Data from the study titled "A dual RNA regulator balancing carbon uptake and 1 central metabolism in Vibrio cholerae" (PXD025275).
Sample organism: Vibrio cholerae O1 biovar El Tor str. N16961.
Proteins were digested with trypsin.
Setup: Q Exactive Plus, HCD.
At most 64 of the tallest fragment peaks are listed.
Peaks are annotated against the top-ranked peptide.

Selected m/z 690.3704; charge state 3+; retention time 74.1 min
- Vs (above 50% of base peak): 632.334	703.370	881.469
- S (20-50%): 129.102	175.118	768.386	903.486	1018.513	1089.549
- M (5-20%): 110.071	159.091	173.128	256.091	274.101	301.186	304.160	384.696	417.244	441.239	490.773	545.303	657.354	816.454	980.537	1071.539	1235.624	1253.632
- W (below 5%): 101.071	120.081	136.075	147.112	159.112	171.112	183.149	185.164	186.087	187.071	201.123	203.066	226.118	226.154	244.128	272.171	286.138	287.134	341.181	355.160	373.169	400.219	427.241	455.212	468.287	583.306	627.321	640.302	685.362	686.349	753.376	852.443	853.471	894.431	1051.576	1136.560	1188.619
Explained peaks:
- y1, 175.118
- y2, 304.160
- y3, 417.244
- y4, 545.303
- y5, 632.334
- y6, 703.370
- y7, 816.454
- y8, 903.486
- y9, 1018.513
- y10, 1089.549
- y11, 1188.619
- b2, 226.154
- b5, 583.306
- b7, 768.386
- b7^2+, 384.696
- b8, 881.469
- b8^2+, 441.239
- b9, 980.537
- b9^2+, 490.773
- b10, 1051.576
- b12, 1253.632
- b12^2+, 627.321
- y2-NH3, 287.134
- y3-NH3, 400.219
- y6-H2O, 685.362
- y6-NH3, 686.349
- y10-H2O, 1071.539
- b12-H2O, 1235.624
- a8, 853.471
- internal VA, 171.112
- internal SI-CO, 173.128
- internal GQ, 186.087
- internal AD, 187.071
- internal SI, 201.123
- internal DS, 203.066
- internal ADS-H2O, 256.091
- internal ADS, 274.101
- internal LDG, 286.138
- internal VADS, 373.169
- internal PELD, 455.212
- imm(Q), 101.071
Top hit: KPELDGQLVADSIASQLER
Certainty: secure, 99%
Close rivals: none found
Mods: none
Elemental formula: C88H149N25O32
Calculated monoisotopic mass: 2068.0800 Da
Cleavages seen: 14 of 18
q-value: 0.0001
From protein: Small ribosomal subunit protein uS3 (rpsC, Q9KNZ0)
Residues: 108-126
Taxon: Vibrio cholerae